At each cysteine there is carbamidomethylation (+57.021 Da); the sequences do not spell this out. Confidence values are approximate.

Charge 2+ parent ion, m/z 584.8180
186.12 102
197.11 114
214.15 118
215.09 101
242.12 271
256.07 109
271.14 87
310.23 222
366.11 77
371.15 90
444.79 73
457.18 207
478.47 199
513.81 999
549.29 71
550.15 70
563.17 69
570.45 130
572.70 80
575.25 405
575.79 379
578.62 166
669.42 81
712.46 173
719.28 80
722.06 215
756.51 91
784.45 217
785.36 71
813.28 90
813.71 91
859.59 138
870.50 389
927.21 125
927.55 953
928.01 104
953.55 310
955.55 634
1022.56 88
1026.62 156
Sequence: AAVGGGSVLFYK
Match probability: 0.99
Mods: none; Theoretical neutral mass: 1167.6288 Da; Share of listed intensity explained: 56%; Cleavages seen: 10 of 11; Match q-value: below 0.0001; Protein match: NAD(P)-binding domain-containing protein (AB1Y20_008835, A0AB34IVP8); Residues: 149-160; Taxon: Prymnesium parvum; Measured neutral mass: 1167.621 Da; Order not shown by the fragments: none
Ion assignments:
  310.23 y2
  457.18 y3
  570.45 y4
  669.42 y5
  756.51 y6
  870.50 y8
  927.55 y9
  1026.62 y10
  513.81 y10(2+)
  549.29 y11(2+)
  242.12 b3
  712.46 b9
  859.59 b10
  1022.56 b11
  214.15 a3
  271.14 a4
  575.79 precursor-18(2+)

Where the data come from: The analysed material came from Prymnesium parvum. Sample conditions: strain: 12B1; material: lyophilized cell pellet; extract: tryptic peptides (urea/SDS lysate). Digestion enzyme: trypsin. Spectra were acquired by CID fragmentation; the instrument was Orbitrap Fusion. Fragments were measured at unit resolution, so match them within 0.5 m/z.